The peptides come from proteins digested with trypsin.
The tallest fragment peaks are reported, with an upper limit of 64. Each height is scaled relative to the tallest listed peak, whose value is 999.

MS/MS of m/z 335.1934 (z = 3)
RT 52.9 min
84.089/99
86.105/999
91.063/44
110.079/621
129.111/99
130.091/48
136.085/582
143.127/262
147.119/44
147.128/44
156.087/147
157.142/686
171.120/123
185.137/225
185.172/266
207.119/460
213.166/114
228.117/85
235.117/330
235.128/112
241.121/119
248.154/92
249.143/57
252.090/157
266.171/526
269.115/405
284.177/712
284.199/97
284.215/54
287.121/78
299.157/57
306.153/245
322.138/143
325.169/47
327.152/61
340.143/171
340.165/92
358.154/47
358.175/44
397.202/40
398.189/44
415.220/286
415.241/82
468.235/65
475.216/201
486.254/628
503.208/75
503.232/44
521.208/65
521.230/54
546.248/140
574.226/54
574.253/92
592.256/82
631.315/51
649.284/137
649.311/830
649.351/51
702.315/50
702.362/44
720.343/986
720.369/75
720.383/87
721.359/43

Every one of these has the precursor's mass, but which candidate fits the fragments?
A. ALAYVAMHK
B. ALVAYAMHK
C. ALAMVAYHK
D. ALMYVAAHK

B (ALVAYAMHK).

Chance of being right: 95%
Fragment annotation: 235.117 y_4-17(2+), 284.177 y_2, 284.199 b_3, 340.143 internal AMH, 397.202 y_3-18, 398.189 y_3-17, 415.220 y_3, 486.254 y_4, 503.208 internal YAMH, 649.311 y_5, 702.362 b_7-18, 720.343 y_6, 720.369 b_7